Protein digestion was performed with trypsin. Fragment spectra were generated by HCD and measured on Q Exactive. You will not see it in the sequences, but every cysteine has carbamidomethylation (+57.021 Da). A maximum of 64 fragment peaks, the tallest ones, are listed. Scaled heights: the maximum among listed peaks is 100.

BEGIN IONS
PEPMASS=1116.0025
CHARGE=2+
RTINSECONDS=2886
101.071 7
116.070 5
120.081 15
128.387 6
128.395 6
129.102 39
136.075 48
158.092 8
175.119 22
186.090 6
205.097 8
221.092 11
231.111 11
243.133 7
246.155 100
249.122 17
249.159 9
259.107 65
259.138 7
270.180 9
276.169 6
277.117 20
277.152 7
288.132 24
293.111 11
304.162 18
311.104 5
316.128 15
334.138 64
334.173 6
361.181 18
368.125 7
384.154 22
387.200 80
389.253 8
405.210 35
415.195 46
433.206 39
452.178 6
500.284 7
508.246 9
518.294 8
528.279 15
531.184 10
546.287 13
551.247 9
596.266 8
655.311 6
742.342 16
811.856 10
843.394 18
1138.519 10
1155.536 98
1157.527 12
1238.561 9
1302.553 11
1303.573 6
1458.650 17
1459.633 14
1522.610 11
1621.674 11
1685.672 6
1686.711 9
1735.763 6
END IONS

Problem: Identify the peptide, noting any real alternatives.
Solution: EFGVIYGYM(ox)PSQTSFFDAR (confidence 0.99)

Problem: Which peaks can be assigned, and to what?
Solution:
| m/z | ion |
|---|---|
| 246.155 | y2 |
| 1155.536 | y10 |
| 259.107 | b2-18 |
| 334.138 | b3 |
| 136.075 | imm Y |
| 415.195 | b4-18 |
| 433.206 | b4 |
| 405.210 | a4 |
| 175.119 | y1 |
| 384.154 | int(YGY) |
| 277.117 | b2 |
| 304.162 | int(FGV) |
| 361.181 | y3 |
| 843.394 | y7 |
| 249.122 | a2 |
| 1458.650 | y13-64 |
| 742.342 | y6 |
| 316.128 | b3-18 |
| 120.081 | imm F |
| 528.279 | b5-18 |
| 546.287 | b5 |
| 221.092 | int(YG) |
| 531.184 | int(YGYM(ox)) |
| 1138.519 | y10-17 |
| 270.180 | int(GVI) |
| 249.159 | int(IY-28) |
| 508.246 | y4 |
| 518.294 | a5 |
| 205.097 | int(FG) |
| 158.092 | y1-17 |
| 368.125 | int(GYM(ox)) |
| 277.152 | int(IY) |
| 101.071 | imm Q |
| 334.173 | int(IYG) |
| 655.311 | y5 |
| 311.104 | int(YM(ox)) |

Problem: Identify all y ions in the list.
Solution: y1, y2, y3, y4, y5, y6, y7 and y10.